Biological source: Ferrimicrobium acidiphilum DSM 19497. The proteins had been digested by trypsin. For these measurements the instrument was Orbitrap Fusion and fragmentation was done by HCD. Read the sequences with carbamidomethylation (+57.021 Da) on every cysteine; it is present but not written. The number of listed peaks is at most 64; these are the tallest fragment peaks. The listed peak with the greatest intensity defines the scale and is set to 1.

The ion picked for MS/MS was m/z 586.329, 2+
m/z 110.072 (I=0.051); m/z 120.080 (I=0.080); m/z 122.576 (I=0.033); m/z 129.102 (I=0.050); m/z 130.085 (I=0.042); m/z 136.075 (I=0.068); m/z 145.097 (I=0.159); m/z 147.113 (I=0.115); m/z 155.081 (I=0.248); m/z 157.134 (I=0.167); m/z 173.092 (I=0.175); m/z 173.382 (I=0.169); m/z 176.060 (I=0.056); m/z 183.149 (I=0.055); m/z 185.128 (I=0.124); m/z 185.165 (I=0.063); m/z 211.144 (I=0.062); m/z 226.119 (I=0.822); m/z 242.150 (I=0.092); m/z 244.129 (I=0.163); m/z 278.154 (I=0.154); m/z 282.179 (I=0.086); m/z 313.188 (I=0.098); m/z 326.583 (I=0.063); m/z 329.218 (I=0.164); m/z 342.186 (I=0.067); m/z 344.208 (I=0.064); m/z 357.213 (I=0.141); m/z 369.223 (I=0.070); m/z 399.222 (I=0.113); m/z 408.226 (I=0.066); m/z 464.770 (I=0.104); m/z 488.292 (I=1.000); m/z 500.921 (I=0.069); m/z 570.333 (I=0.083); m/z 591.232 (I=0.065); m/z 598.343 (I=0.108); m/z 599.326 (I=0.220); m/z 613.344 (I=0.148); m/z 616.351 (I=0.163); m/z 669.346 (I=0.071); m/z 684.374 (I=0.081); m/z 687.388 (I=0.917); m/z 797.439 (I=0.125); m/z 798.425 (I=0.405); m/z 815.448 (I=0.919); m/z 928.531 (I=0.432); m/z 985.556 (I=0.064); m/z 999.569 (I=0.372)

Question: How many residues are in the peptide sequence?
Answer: Length: 11 residues.

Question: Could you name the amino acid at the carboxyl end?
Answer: Lysine (K).

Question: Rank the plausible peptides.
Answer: ATALQAQPLMK [99%]

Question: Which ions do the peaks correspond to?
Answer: 129.102 y1-H2O, 130.085 y1-NH3, 145.097 a2, 147.113 y1, 155.081 b2-H2O, 157.134 internal AL-CO, 173.092 b2, 183.149 internal PL-CO, 185.128 internal AL, 211.144 internal PL, 226.119 b3-H2O, 242.150 internal LQ, 244.129 b3, 278.154 y2, 313.188 internal ALQ, 329.218 a4, 342.186 internal PLM, 357.213 b4, 408.226 y7^2+, 464.770 y8^2+, 488.292 y4, 599.326 y5-NH3, 616.351 y5, 684.374 b7, 687.388 y6, 798.425 y7-NH3, 815.448 y7, 928.531 y8, 999.569 y9

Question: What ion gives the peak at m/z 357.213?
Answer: m/z 357.213, ion b4, the first 4 residues (ATAL), charge 1+.

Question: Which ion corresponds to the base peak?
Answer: That peak, m/z 488.292, is y4: the last 4 residues (PLMK), charge 1+.